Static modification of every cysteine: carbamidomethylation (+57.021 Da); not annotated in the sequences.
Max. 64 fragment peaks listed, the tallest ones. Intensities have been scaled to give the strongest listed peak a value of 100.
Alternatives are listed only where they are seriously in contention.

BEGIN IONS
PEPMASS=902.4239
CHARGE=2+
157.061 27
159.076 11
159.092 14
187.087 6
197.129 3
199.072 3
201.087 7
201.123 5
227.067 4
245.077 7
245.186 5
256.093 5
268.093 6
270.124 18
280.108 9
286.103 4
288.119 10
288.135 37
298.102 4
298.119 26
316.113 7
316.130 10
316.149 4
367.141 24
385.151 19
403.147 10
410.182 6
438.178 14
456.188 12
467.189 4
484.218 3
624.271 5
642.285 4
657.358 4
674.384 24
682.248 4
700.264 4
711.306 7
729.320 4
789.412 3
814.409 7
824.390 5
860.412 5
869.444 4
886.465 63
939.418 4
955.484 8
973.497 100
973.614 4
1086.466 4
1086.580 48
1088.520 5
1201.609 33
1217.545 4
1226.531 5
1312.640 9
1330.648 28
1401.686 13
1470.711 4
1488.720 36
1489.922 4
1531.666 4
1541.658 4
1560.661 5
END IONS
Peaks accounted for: 159.076 int SA | 159.092 immonium W | 201.087 int AE | 201.123 int IS | 227.067 int ED-H2O | 245.077 int ED | 245.186 y2+ | 288.119 int SAE | 288.135 a2+ | 298.102 int AED-H2O | 298.119 b2-H2O+ | 316.113 int AED | 316.130 b2+ | 316.149 int DIS | 385.151 b3-H2O+ | 403.147 int SAED | 456.188 b4-H2O+ | 484.218 int PDRD | 642.285 int PDRDGT | 657.358 y6-NH3+ | 674.384 y6+ | 700.264 b6-H2O+ | 789.412 y7+ | 869.444 y8-NH3+ | 886.465 y8+ | 955.484 y9-H2O+ | 973.497 y9+ | 1086.580 y10+ | 1201.609 y11+ | 1312.640 y12-H2O+ | 1330.648 y12+ | 1401.686 y13+ | 1470.711 y14-H2O+ | 1488.720 y14+ | 1541.658 b14-H2O+
Best candidate: EWSAEDISPDRDGTIL (confidence 0.99)
Calculated monoisotopic mass: 1802.8323 Da
Precursor mass error: +0.5 ppm
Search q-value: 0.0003
Organism: Caenorhabditis elegans
Order taken from the database: E1-W2, R11-T14

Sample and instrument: The material is from Caenorhabditis elegans. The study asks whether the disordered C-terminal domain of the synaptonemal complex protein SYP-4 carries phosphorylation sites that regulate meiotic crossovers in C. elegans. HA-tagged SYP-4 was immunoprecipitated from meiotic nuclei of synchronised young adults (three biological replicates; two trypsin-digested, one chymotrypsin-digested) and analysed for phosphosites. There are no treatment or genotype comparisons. Recorded for this sample: strain: syp-4::ha(ie29); gfp::cosa-1(meIs8); genotype: HA-tagged SYP-4, GFP-tagged COSA-1; material: meiotic nuclei from germline; time: young adult (48 hours after L1); medium: peptone-enriched nematode growth medium with E. coli OP50; treatment: bait: anti-HA antibody (SYP-4::HA); extract: anti-HA immunoprecipitation, in-gel digestion. Enzymatic digestion was performed using chymotrypsin.